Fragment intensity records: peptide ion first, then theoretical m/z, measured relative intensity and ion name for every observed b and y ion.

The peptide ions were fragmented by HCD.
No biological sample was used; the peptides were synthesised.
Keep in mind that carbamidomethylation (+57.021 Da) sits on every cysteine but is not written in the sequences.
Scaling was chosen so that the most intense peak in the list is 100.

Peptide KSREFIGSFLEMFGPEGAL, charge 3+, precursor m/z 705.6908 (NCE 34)
132.102	100	y1
203.139	23	y2
216.134	3	b2
260.160	4	y3
381.219	3	b6^2
453.246	4	b8^2
486.256	8	y5
501.278	4	b4
526.780	9	b9^2
543.277	10	y6
583.322	14	b10^2
647.843	35	b11^2
648.346	28	b5
690.346	5	y7
713.363	37	b12^2
761.430	8	b6
786.898	15	b13^2
815.408	57	b14^2
818.452	5	b7
905.484	5	b8
928.456	8	b16^2
956.967	9	b17^2
992.485	8	b18^2
993.985	5	y18^2
1052.552	9	b9
1294.679	7	b11

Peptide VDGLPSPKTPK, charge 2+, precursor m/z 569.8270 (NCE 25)
147.113	2	y1
215.103	6	b2
244.166	6	y2
272.124	37	b3
345.213	2	y3
377.727	15	y7^2
385.208	20	b4
434.269	2	y8^2
448.248	1	b9^2
462.779	22	y9^2
482.261	1	b5
496.774	1	b10^2
520.293	8	y10^2
569.293	11	b6
657.393	3	y6
754.446	100	y7
794.441	1	b8
867.530	1	y8
895.488	19	b9
924.551	5	y9
992.541	1	b10
1039.578	2	y10

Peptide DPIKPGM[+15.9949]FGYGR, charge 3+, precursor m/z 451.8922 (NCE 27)
175.119	4	y1
198.106	2	y3^2
213.087	22	b2
226.616	2	y4^2
232.140	12	y2
300.150	9	y5^2
326.171	8	b3
373.668	2	y6^2
378.191	4	b7^2
395.204	23	y3
450.705	61	y8^2
452.225	100	y4
514.753	57	y9^2
571.295	30	y10^2
599.294	52	y5
608.340	2	b6
619.821	5	y11^2
746.329	2	y6
755.376	5	b7
803.350	5	y7
900.403	42	y8

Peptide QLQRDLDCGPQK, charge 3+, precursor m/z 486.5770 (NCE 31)
147.113	100	y1
242.150	11	b2
263.658	3	b4^2
275.171	6	y2
295.142	8	y5^2
321.172	4	b5^2
352.655	4	y6^2
372.224	27	y3
429.246	56	y4
544.761	37	y9^2
589.276	80	y5
592.280	23	b10^2
608.791	85	y10^2
641.337	5	b5
656.309	11	b11^2
665.333	35	y11^2
704.303	79	y6
817.387	10	y7
932.414	5	y8
1086.500	4	b9

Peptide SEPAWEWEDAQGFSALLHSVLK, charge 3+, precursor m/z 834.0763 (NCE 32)
147.113	70	y1
217.082	94	b2
260.197	25	y2
446.297	41	y4
583.356	71	y5
586.345	20	y11^2
650.375	17	y12^2
685.893	12	y13^2
696.440	61	y6
700.294	14	b6
743.407	16	y14^2
809.524	61	y7
880.561	46	y8
900.968	54	y16^2
965.489	28	y17^2
967.594	93	y9
1058.529	53	y18^2
1094.047	23	y19^2
1114.662	16	y10
1142.573	28	y20^2
1171.683	100	y11
1370.779	18	y13
1485.806	32	y14

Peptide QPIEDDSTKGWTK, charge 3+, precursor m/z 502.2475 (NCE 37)
147.113	100	y1
226.119	12	b2
248.160	31	y2
310.182	9	y5^2
404.222	12	y7^2
461.735	19	y8^2
491.261	44	y4
519.249	21	y9^2
583.770	12	y10^2
619.356	30	y5
720.404	14	y6
807.436	13	y7
922.463	11	y8
1037.490	14	y9
1166.532	9	y10

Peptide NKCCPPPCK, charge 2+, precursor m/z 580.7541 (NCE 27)
147.113	92	y1
243.145	23	b2
403.176	29	b3
404.196	16	y3
501.249	28	y4
523.733	20	y8^2
563.206	26	b4
598.302	100	y5
758.332	37	y6
918.363	73	y7

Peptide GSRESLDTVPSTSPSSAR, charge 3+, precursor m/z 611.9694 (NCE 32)
145.061	3	b2
175.119	14	y1
259.140	7	y5^2
315.664	3	b6^2
373.177	4	b7^2
423.701	10	b8^2
445.222	59	y9^2
473.235	3	b9^2
517.273	31	y5
604.305	21	y6
630.321	4	b6
705.353	22	y7
745.348	28	b7
792.385	31	y8
830.395	5	b17^2
846.395	46	b8
889.437	100	y9
945.464	41	b9

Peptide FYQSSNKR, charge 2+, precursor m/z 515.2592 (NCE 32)
175.119	70	y1
311.139	12	b2
360.193	7	y6^2
428.203	8	b7^2
441.725	32	y7^2
504.289	16	y4
591.321	70	y5
719.379	100	y6
882.443	16	y7